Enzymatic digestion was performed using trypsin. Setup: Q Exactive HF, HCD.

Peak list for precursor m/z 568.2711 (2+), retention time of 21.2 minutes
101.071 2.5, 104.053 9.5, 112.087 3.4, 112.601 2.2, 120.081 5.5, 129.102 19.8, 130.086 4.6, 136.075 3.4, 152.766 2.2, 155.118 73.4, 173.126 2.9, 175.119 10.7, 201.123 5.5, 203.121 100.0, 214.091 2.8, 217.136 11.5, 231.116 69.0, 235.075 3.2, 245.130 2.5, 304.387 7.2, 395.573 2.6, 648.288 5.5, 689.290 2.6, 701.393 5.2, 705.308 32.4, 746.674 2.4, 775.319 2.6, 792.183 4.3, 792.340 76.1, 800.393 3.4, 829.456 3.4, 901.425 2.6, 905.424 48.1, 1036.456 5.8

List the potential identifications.
VMISGGNNMGR (very strong)

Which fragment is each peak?
Imm-M = 104.05, Imm-R-NH3 = 112.09, y1 = 175.12, int. IS = 201.12, a2 = 203.12, int. MI-CO = 217.14, b2 = 231.12, int. MI = 245.13, y6 = 648.29, y7 = 705.31, y8-NH3 = 775.32, y8 = 792.34, y9 = 905.42, y10 = 1036.46

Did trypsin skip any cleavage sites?
No.